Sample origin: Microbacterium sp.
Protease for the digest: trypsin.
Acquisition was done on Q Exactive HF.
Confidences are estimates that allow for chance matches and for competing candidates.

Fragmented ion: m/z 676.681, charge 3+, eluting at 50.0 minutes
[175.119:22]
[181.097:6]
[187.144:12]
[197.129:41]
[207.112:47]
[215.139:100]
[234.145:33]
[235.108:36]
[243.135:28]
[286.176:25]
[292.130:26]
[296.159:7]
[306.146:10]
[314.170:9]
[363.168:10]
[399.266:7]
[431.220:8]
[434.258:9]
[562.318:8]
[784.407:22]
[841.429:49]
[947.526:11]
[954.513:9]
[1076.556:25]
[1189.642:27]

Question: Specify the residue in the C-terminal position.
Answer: Lysine, i.e. K.

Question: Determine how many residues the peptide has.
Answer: The peptide is 17 residues long.

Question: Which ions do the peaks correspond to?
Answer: {"234.145": "y_2", "434.258": "y_4", "562.318": "y_5", "947.526": "y_8", "1076.556": "y_9", "1189.642": "y_10", "243.135": "b_2", "314.170": "b_3", "296.159": "b_3-18", "215.139": "a_2", "286.176": "a_3", "207.112": "internal AY-28", "235.108": "internal AY", "292.130": "internal YQ", "306.146": "internal AYA", "363.168": "internal AYQ"}

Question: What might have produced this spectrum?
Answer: {"ELAYAYQLEEQKQSLSK": "99%"}

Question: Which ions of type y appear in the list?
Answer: y2, y4, y5, y8, y9 and y10.